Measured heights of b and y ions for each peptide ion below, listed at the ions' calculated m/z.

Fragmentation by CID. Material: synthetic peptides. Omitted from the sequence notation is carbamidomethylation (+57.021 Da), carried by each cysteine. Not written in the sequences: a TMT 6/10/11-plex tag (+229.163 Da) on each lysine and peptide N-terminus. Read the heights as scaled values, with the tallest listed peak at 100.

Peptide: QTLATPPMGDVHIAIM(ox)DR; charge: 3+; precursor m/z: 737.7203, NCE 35
290.1459	2	y2
358.2288	10	b1
436.2263	29	y7^2+
437.1813	12	y3
459.2765	17	b2
485.7606	20	y8^2+
543.2740	7	y9^2+
550.2654	19	y4
571.7848	8	y10^2+
572.3605	32	b3
621.3025	81	y5
637.3050	8	y11^2+
643.3976	73	b4
685.8314	19	y12^2+
739.3871	20	b12^2+
744.4453	100	b5
784.8816	10	y14^2+
795.9292	61	b13^2+
820.4001	5	y15^2+
831.4478	41	b14^2+
841.4981	3	b6
871.4454	53	y7
876.9422	3	y16^2+
887.9898	20	b15^2+
927.4661	5	y17^2+
938.5508	7	b7
961.5075	8	b16^2+
970.5139	22	y8
1019.0209	19	b17^2+
1069.5913	7	b8
1085.5408	5	y9
1126.6128	3	b9
1142.5623	12	y10
1241.6398	34	b10
1273.6028	5	y11
1340.7081	29	b11
1370.6555	14	y12
1467.7083	5	y13

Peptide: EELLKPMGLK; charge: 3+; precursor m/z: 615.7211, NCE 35
359.2128	6	b1
376.2757	12	y1
488.2554	13	b2
489.3598	6	y2
536.3444	100	b5^2+
546.3813	13	y3
566.3698	18	y6^2+
584.8707	6	b6^2+
601.3395	16	b3
622.9119	4	y7^2+
650.3910	10	b7^2+
677.4218	4	y4
678.9017	6	b8^2+
679.4539	21	y8^2+
714.4235	10	b4
735.4437	8	b9^2+
743.9752	11	y9^2+
774.4745	62	y5
1071.6814	4	b5
1131.7324	1	y6

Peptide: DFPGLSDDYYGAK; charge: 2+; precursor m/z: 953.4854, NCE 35
345.1971	46	b1
376.2757	15	y1
447.3128	6	y2
492.2656	51	b2
504.3343	25	y3
589.3184	5	b3
646.3398	13	b4
667.3976	19	y4
707.8562	8	y11^2+
759.4238	19	b5
781.3904	11	y12^2+
830.4610	100	y5
846.4559	8	b6
961.4828	28	b7
1060.5149	13	y7
1076.5098	77	b8
1147.5469	32	y8
1239.5731	12	b9
1260.6310	7	y9
1317.6525	15	y10
1402.6365	15	b10
1414.7052	92	y11
1459.6578	6	b11
1530.6949	14	b12
1561.7736	28	y12

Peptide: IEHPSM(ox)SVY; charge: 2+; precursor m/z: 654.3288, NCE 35
397.2239	8	b5^2+
470.7416	46	b6^2+
472.2969	14	b2
514.2576	62	b7^2+
563.7919	59	b8^2+
609.3558	100	b3
699.3018	35	y6
793.4406	5	b5

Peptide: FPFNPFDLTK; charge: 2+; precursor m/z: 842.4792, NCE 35
376.2757	24	y1
377.2386	60	b1
474.2914	4	b2
475.2814	3	y6^2+
477.3234	17	y2
532.3029	2	y7^2+
590.4075	85	y3
605.8371	1	y8^2+
621.3598	11	b3
705.4344	14	y4
735.4027	47	b4
832.4555	3	b5
852.5028	5	y5
949.5556	66	y6
979.5239	5	b6
1063.5985	15	y7
1094.5509	66	b7
1207.6349	8	b8
1210.6670	4	y8
1307.7197	100	y9
1308.6826	88	b9

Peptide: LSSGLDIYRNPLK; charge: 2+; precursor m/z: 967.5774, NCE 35
343.2543	8	b1
376.2757	20	y1
430.2863	6	b2
489.3598	4	y2
517.3184	5	b3
566.8557	33	y7^2+
574.3398	6	b4
586.4125	27	y3
617.8533	3	b9^2+
624.3691	4	y8^2+
674.8748	7	b10^2+
680.9111	2	y9^2+
687.4238	8	b5
700.4555	16	y4
709.4219	2	y10^2+
723.4011	5	b11^2+
752.9379	5	y11^2+
779.9432	11	b12^2+
796.4539	10	y12^2+
802.4508	100	b6
856.5566	11	y5
915.5349	10	b7
1019.6199	14	y6
1078.5981	7	b8
1132.7040	90	y7
1234.6993	13	b9
1247.7310	12	y8
1348.7422	24	b10
1360.8149	3	y9
1417.8364	6	y10
1445.7950	2	b11
1504.8685	9	y11
1558.8790	18	b12
1591.9005	23	y12

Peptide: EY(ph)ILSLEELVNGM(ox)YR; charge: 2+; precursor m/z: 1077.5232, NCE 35
338.1823	3	y2
359.2128	5	b1
499.2422	2	y8^2+
542.2391	8	y4
602.2424	9	b2
620.3055	2	y10^2+
656.2820	10	y5
663.8215	2	y11^2+
715.3265	9	b3
720.3636	2	y12^2+
755.3505	8	y6
776.9056	2	y13^2+
828.4106	19	b4
868.4346	12	y7
898.4205	5	y14^2+
915.4426	8	b5
997.4772	23	y8
1028.5267	100	b6
1126.5198	12	y9
1157.5692	18	b7
1239.6038	8	y10
1286.6118	19	b8
1326.6359	13	y11
1399.6959	12	b9
1439.7198	8	y12
1498.7644	20	b10
1552.8040	4	y13
1612.8073	7	b11
1669.8287	2	b12
1795.8336	3	y14
1979.9275	2	b14

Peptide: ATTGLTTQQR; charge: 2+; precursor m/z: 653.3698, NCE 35
301.2073	55	b1
303.1775	14	y2
402.2550	38	b2
431.2361	10	y3
503.3027	31	b3
532.2838	31	y4
560.3242	62	b4
633.3315	41	y5
673.4082	90	b5
746.4155	21	y6
774.4559	93	b6
803.4370	55	y7
875.5035	34	b7
904.4847	59	y8
1003.5621	41	b8
1005.5323	100	y9
1131.6207	55	b9

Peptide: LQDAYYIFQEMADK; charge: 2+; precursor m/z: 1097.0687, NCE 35
343.2543	9	b1
376.2757	52	y1
471.3128	13	b2
491.3027	24	y2
562.3398	11	y3
586.3398	100	b3
657.3769	33	b4
693.3802	20	y4
804.4025	7	y11^2+
820.4402	57	b5
822.4229	20	y5
950.4814	13	y6
983.5035	87	b6
1210.6339	33	y8
1243.6560	17	b8
1371.7146	15	b9
1373.6973	46	y9
1500.7572	17	b10
1536.7606	20	y10
1607.7977	59	y11
1631.7977	11	b11
1702.8348	17	b12
1722.8246	7	y12
1817.8617	37	b13
1850.8832	7	y13

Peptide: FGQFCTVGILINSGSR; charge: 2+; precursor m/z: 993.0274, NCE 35
319.1725	2	y3
377.2386	30	b1
406.2045	9	y4
430.2534	2	y8^2+
434.2601	16	b2
458.7642	4	y9^2+
508.2984	1	y10^2+
520.2474	13	y5
558.8222	7	y11^2+
562.3187	28	b3
633.3315	17	y6
638.8375	4	y12^2+
709.3871	24	b4
712.3718	5	y13^2+
746.4155	36	y7
776.4011	3	y14^2+
804.9117	20	y15^2+
859.4996	10	y8
869.4177	26	b5
916.5211	75	y9
970.4654	100	b6
1015.5895	19	y10
1069.5338	31	b7
1116.6372	18	y11
1126.5553	35	b8
1239.6394	36	b9
1276.6678	27	y12
1352.7234	21	b10
1423.7362	24	y13
1465.8075	15	b11
1551.7948	3	y14
1579.8503	4	b12
1608.8163	25	y15
1666.8824	2	b13
1810.9359	7	b15

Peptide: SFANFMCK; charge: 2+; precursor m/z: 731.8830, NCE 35
317.2022	35	b1
376.2757	44	y1
464.2707	50	b2
535.3077	58	b3
536.3064	83	y2
573.7855	2	y7^2+
649.3507	67	b4
667.3469	80	y3
796.4191	62	b5
814.4153	52	y4
927.4596	47	b6
928.4582	100	y5
999.4953	74	y6
1087.4902	31	b7
1146.5637	59	y7

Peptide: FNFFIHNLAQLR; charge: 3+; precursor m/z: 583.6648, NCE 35
175.1190	4	y1
244.1530	2	y4^2+
288.2030	4	y2
357.7165	1	y6^2+
377.2386	4	b1
416.2616	11	y3
426.2459	69	y7^2+
482.7880	16	y8^2+
487.2987	43	y4
491.2816	11	b2
518.2843	68	b6^2+
556.3222	33	y9^2+
575.3058	49	b7^2+
600.3828	46	y5
629.8564	3	y10^2+
631.8478	38	b8^2+
638.3500	41	b3
667.3664	13	b9^2+
686.8779	5	y11^2+
714.4257	100	y6
731.3956	20	b10^2+
785.4184	63	b4
787.9377	11	b11^2+
851.4846	43	y7
898.5024	90	b5
964.5687	8	y8
1035.5614	2	b6

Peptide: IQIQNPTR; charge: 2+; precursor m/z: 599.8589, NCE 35
175.1190	8	y1
276.1666	1	y2
343.2543	42	b1
373.2194	21	y3
471.3128	55	b2
487.2623	14	y4
584.3969	32	b3
615.3209	20	y5
712.4555	49	b4
728.4050	29	y6
826.4984	95	b5
856.4636	100	y7
923.5512	3	b6
1024.5989	29	b7

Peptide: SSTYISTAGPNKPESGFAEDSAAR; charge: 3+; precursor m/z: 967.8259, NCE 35
317.1932	7	y3
404.2252	48	y4
462.2145	2	y9^2+
505.2820	10	b3
519.2521	11	y5
570.2518	2	y11^2+
618.7782	1	y12^2+
648.2947	2	y6
668.3453	32	b4
719.3318	5	y7
781.4293	32	b5
797.4072	15	y13^2+
833.4642	100	b12^2+
854.4286	5	y14^2+
866.4003	4	y8
868.4614	24	b6
902.9550	29	y15^2+
923.4218	16	y9
931.4657	49	y16^2+
946.5119	34	b14^2+
990.0280	3	b15^2+
1010.4537	27	y10
1017.5081	9	y18^2+
1018.5387	7	b16^2+
1040.5461	21	b8
1061.0242	20	y19^2+
1092.0729	12	b17^2+
1097.5676	18	b9
1117.5662	27	y20^2+
1127.5914	4	b18^2+
1139.4963	2	y11
1192.1127	7	b19^2+
1194.6204	1	b10
1199.0978	13	y21^2+
1236.5491	63	y12
1249.6262	88	b20^2+
1293.1422	7	b21^2+
1308.6633	6	b11
1328.6608	6	b22^2+
1364.1793	20	b23^2+
1665.9213	3	b12
1707.8500	1	y14
1804.9027	2	y15
1861.9242	4	y16
1892.0166	2	b14